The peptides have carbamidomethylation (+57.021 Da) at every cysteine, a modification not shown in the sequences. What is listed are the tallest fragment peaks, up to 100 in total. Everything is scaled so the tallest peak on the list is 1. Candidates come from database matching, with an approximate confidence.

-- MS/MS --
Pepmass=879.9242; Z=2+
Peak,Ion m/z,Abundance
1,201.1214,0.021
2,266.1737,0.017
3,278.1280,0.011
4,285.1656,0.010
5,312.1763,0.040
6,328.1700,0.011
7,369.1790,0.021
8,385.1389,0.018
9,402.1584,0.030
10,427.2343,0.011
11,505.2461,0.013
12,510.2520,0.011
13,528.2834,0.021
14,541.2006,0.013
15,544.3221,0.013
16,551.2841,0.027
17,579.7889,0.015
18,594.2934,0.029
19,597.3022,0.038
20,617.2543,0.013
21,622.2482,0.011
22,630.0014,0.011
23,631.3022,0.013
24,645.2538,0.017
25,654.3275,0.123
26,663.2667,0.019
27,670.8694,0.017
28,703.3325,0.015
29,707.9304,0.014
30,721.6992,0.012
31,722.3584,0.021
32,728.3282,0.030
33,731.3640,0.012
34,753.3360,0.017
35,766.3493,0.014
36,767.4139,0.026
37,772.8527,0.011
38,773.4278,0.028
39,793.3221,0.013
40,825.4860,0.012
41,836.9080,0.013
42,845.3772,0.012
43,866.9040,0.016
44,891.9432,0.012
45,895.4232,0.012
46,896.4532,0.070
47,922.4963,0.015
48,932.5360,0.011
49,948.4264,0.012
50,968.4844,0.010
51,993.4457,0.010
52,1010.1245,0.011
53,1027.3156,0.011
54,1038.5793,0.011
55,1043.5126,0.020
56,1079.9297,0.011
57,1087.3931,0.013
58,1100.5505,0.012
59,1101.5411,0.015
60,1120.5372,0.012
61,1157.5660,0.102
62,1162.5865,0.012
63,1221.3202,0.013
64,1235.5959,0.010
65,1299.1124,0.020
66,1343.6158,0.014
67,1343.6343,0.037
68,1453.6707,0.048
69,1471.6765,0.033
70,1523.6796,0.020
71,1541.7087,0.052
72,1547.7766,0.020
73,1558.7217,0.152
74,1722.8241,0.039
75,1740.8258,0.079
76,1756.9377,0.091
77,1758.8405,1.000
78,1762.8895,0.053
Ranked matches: {"SISQGEGGFEINLDHR": "99%"}
Calculated mass: 1757.8333 Da
Backbone bonds with an ion: 10 of 15
Protein: ATP synthase mitochondrial F1 complex assembly factor 2 (Atpaf2, Q91YY4)
Residues: 54-69
Precursor neutral mass: 1757.834 Da
Cleavage: one end was not made by the enzyme
Fragment ions: {"b2": 201.1214, "y2": 312.1763, "internal SQGE": 402.1584, "y5": 654.3275, "y6": 767.4139, "b9-H2O": 845.3772, "y7": 896.4532, "y8": 1043.5126, "y9": 1100.5505, "y10": 1157.5660, "y12": 1343.6343, "y13-H2O": 1453.6707, "y13": 1471.6765, "y14-NH3": 1541.7087, "y14": 1558.7217, "precursor": 1758.8405}

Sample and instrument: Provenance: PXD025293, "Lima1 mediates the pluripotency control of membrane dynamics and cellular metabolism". Sample origin: Mus musculus. Conditions of this sample: treatment: proximity-dependent biotinylation of Lima1 interactors; extract: anti-biotin antibody enrichment of biotinylated peptides. Proteolysis was carried out with trypsin. Data acquired on timsTOF Pro. Peaks come from MaxQuant's processed lists, in which most multiply charged fragments are given as 1+.